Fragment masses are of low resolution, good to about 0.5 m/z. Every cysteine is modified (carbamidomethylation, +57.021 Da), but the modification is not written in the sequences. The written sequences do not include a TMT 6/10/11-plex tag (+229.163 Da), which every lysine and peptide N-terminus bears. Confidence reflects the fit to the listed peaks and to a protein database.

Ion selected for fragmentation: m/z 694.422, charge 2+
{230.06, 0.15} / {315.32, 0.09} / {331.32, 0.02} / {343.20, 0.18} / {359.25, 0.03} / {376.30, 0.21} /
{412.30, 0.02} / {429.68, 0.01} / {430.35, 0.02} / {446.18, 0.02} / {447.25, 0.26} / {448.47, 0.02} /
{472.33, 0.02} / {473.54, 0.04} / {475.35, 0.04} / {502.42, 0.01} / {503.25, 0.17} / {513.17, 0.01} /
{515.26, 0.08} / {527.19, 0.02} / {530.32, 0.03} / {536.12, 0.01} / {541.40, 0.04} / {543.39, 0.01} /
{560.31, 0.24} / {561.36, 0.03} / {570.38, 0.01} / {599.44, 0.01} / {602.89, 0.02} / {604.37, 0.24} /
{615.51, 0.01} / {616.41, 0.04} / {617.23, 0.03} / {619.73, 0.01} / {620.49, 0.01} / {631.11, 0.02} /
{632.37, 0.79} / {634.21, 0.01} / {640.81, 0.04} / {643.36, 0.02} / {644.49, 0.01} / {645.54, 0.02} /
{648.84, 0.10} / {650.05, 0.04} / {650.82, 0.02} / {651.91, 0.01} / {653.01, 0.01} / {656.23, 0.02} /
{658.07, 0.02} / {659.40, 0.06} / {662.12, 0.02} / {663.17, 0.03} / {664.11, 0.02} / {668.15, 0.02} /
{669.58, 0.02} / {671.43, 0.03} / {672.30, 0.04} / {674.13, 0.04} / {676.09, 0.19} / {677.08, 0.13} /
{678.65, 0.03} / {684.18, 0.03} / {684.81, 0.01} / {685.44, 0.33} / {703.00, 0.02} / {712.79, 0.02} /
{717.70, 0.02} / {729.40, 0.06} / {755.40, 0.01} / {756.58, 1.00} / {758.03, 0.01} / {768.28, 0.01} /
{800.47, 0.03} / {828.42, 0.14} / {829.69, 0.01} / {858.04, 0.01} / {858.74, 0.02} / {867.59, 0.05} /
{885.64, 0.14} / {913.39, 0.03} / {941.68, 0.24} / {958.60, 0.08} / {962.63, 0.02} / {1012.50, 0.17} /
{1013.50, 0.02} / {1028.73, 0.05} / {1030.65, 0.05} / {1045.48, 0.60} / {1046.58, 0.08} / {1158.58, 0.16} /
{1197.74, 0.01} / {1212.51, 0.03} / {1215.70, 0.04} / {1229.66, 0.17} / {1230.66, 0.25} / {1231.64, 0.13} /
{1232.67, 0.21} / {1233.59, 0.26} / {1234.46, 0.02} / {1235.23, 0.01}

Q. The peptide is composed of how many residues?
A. 8 residues long.

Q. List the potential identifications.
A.
- ICEPVLAK [very high, 99%]

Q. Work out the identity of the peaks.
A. 315.32 = a1; 343.20 = b1; 359.25 = y1-NH3; 376.30 = y1; 430.35 = y2-NH3; 447.25 = y2; 475.35 = a2; 503.25 = b2; 560.31 = y3; 561.36 = y3 isotope; 604.37 = a3; 632.37 = b3; 659.40 = y4; 685.44 = precursor-H2O 2+; 729.40 = b4; 756.58 = y5; 800.47 = a5; 828.42 = b5; 867.59 = y6-H2O; 885.64 = y6; 941.68 = b6; 1012.50 = b7; 1013.50 = b7 isotope; 1045.48 = y7; 1046.58 = y7 isotope

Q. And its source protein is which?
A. ATP-dependent RNA helicase MAK5 (MAK5, P38112), residues 266 to 273.

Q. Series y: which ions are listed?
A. y1, y2, y3, y4, y5, y6 and y7.

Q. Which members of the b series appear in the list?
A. b1, b2, b3, b4, b5, b6 and b7.

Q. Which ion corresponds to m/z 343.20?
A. The peak at m/z 343.20 belongs to b1, i.e. the first residue (I), charge 1+.